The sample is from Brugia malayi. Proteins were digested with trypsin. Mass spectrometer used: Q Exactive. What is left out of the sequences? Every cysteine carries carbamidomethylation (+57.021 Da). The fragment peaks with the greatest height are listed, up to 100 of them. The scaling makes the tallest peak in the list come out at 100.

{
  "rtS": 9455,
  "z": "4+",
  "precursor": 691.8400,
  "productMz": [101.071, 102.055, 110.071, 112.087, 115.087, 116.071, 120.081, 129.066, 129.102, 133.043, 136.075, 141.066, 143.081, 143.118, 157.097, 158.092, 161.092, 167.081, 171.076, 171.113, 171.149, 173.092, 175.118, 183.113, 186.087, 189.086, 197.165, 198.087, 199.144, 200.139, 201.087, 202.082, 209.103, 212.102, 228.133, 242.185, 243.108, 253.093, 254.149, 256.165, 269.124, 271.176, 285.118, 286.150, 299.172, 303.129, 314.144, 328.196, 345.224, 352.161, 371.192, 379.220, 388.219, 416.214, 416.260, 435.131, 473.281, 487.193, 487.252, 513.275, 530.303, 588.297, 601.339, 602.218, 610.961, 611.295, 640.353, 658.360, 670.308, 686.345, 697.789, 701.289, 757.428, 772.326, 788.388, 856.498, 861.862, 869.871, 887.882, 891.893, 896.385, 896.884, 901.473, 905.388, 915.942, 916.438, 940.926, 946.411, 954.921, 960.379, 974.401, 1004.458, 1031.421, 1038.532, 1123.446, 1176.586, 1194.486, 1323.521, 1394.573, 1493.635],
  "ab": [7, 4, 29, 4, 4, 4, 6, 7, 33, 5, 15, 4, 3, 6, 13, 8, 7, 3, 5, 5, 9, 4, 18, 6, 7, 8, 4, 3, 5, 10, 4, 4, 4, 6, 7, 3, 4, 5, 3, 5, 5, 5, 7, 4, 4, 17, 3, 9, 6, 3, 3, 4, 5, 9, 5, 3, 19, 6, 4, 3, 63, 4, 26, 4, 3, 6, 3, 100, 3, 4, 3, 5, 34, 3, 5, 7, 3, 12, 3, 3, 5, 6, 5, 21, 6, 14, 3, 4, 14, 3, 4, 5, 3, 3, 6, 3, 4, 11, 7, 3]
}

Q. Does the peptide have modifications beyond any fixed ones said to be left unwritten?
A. No, none to report.

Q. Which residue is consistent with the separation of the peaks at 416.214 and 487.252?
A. For a gap of 71.038, the match is alanine (A), with residue mass 71.037.

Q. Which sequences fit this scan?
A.
- TSNIAEYCVVDHAYDAVVVGAGGAGLR (0.99)

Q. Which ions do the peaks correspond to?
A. 658.36 y8, 530.30 y6, 757.43 y9, 129.10 VG-28 internal, 110.07 immonium H, 601.34 y7, 905.39 b16(2+), 473.28 y5, 175.12 y1, 303.13 b3, 136.08 immonium Y, 954.92 b17(2+), 157.10 VG internal, 869.87 b15(2+), 200.14 NI-28 internal, 416.21 b4, 171.15 VV-28 internal, 328.20 y3-17, 189.09 b2, 158.09 y1-17, 186.09 GAG internal, 285.12 b3-18, 856.50 y10, 161.09 a2, 228.13 NI internal, 129.07 GA internal, 101.07 GA-28 internal, 345.22 y3, 896.88 b16-18(2+) isotope, 487.19 DHAY internal, 143.12 AV-28 internal, 256.17 VVG internal, 388.22 a4, 253.09 DH internal, 199.14 VV internal, 896.39 b16-18(2+), 1004.46 b18(2+), 171.11 AV internal, 171.08 b2-18, 416.26 y4, 271.18 y2-17, 133.04 immonium C(cam), 209.10 HA internal, 202.08 SN internal, 243.11 GAGG internal, 112.09 immonium R-17, 102.06 immonium E, 299.17 NIA internal, 201.09 AE internal, 173.09 AE-28 internal, 946.41 b17-17(2+), 487.25 b5, 379.22 y9(2+), 352.16 VDH internal, 513.28 y6-17